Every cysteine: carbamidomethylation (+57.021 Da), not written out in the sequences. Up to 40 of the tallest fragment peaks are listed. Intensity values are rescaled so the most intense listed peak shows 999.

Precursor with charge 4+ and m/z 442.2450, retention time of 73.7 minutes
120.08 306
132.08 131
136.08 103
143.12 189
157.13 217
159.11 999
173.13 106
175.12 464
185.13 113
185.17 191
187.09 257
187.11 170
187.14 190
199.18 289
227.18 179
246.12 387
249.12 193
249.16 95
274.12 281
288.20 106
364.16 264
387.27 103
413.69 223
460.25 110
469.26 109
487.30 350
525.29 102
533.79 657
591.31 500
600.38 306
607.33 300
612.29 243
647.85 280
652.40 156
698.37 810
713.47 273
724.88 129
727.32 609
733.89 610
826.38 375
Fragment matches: 175.12 -> y(1); 288.20 -> y(2); 387.27 -> y(3); 652.40 -> y(5); 533.79 -> y(8)++; 591.31 -> y(9)++; 647.85 -> y(10)++; 698.37 -> y(11)++; 733.89 -> y(12)++; 187.11 -> b(2); 525.29 -> y(8)-NH3++; 724.88 -> y(12)-H2O++; 159.11 -> a(2); 157.13 -> internal LA-CO; 185.13 -> internal LA
Hits: {"SVLATLDEREHQVIR": "99%"}
Modified residues: none
Calculated monoisotopic mass: 1764.9482 Da
Precursor error: +1.5 ppm
Matched intensity: 47%
From protein: RNA polymerase sigma factor SigB (sigB, P9WGI5)
Species: Mycobacterium tuberculosis
Measured neutral mass: 1764.951 Da
Order not shown by the fragments: S1-V2, E8-E10, H11-Q12

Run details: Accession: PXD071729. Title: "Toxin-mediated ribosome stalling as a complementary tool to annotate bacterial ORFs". This one is from Mycobacterium tuberculosis H37Rv. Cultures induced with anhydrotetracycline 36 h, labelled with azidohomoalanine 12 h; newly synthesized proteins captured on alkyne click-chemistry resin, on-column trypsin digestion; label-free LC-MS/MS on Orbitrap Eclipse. Cleavage enzyme: trypsin. These spectra were measured on Orbitrap Eclipse.